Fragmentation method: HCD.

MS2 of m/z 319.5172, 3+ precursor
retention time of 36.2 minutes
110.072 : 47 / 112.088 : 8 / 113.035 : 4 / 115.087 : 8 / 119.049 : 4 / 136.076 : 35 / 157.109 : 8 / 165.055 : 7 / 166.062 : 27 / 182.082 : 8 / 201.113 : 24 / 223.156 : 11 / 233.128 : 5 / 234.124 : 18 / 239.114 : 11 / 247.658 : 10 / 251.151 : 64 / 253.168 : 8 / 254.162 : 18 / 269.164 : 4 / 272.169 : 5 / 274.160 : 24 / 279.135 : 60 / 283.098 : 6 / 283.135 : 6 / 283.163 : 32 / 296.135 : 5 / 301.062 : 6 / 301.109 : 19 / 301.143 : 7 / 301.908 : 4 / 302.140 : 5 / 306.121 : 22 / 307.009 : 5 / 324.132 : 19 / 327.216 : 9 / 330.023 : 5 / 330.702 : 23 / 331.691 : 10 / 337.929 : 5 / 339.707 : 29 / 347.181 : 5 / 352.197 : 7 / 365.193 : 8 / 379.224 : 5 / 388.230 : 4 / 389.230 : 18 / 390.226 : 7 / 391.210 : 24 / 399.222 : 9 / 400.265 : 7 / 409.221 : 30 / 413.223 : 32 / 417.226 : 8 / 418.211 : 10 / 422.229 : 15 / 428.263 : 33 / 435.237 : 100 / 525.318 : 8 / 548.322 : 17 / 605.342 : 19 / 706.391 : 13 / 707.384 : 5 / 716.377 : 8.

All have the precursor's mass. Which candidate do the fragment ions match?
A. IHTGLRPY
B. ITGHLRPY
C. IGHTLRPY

Choice A (IHTGLRPY). Compare the matched b and y ions: 12 for A, 8 for B and 8 for C.

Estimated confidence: 99%
Annotation:
182.082 y1
279.135 y2
435.237 y3
548.322 y4
605.342 y5
706.391 y6
422.229 y7^2
251.151 b2
352.197 b3
409.221 b4
339.707 b6^2
388.230 b7^2
417.226 y3-18
418.211 y3-17
413.223 y7-18^2
391.210 b4-18
330.702 b6-18^2
379.224 b7-18^2
223.156 a2
239.114 internal HT
254.162 internal RP
296.135 internal HTG
327.216 internal GLR
428.263 internal TGLR
110.072 imm(H)
112.088 imm(R-17)
136.076 imm(Y)